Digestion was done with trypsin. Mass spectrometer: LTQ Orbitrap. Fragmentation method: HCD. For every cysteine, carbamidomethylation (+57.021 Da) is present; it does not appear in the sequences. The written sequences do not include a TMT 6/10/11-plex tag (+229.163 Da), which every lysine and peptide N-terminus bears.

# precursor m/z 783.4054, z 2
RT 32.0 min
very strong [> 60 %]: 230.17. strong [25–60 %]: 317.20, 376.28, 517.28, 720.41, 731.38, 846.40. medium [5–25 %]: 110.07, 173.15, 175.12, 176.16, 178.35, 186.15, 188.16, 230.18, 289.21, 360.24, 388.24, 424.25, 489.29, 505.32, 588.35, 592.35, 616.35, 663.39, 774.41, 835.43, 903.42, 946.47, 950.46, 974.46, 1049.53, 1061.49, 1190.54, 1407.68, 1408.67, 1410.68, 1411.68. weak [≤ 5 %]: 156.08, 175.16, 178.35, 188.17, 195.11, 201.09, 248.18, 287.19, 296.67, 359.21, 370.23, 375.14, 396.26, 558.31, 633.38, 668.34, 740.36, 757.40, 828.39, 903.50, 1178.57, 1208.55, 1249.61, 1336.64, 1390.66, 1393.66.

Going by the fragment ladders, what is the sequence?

For the precursor at m/z 783.4054 in charge state 2+, the neutral mass is 1564.796 Da.

In the y series, reading runs from the C-terminus and begins at water plus a proton (19.018):
y1 376.28: +357.26 = K(+229.16)
y2 505.32: +129.04 = E
y3 592.35: +87.03 = S
y4 663.39: +71.04 = A
y5 720.41: +57.02 = G
y6 835.43: +115.02 = D
y7 950.46: +115.03 = D
y8 1049.53: +99.07 = V
y9 1178.57: +129.04 = E
y10 1249.61: +71.04 = A
Gap from the last y ion to MH+: 316.19 = S with the terminal +229.16

b ladder from the N-terminus, baseline proton = 1.007:
b1 317.20: +316.19 = S with the terminal +229.16
b2 388.24: +71.04 = A
b3 517.28: +129.04 = E
b4 616.35: +99.07 = V
b5 731.38: +115.03 = D
b6 846.40: +115.02 = D
b7 903.42: +57.02 = G
b8 974.46: +71.04 = A
b9 1061.49: +87.03 = S
b10 1190.54: +129.05 = E
How far from the last b ion to MH+ minus water? 357.25 = K(+229.16)

The matching sequence is SAEVDDGASEK, which has a calculated mass of 1564.799 Da.

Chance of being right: 0.99
Peak annotations:
201.09: int(AE)
230.17: cleaved tag
289.21: a1+
317.20: b1+
360.24: a2+
370.23: b2-H2O+
376.28: y1+
388.24: b2+
489.29: a3+
505.32: y2+
517.28: b3+
588.35: a4+
592.35: y3+
616.35: b4+
663.39: y4+
720.41: y5+
731.38: b5+
828.39: b6-H2O+
835.43: y6+
846.40: b6+
903.42: b7+
946.47: a8+
950.46: y7+
974.46: b8+
1049.53: y8+
1061.49: b9+
1178.57: y9+
1190.54: b10+
1249.61: y10+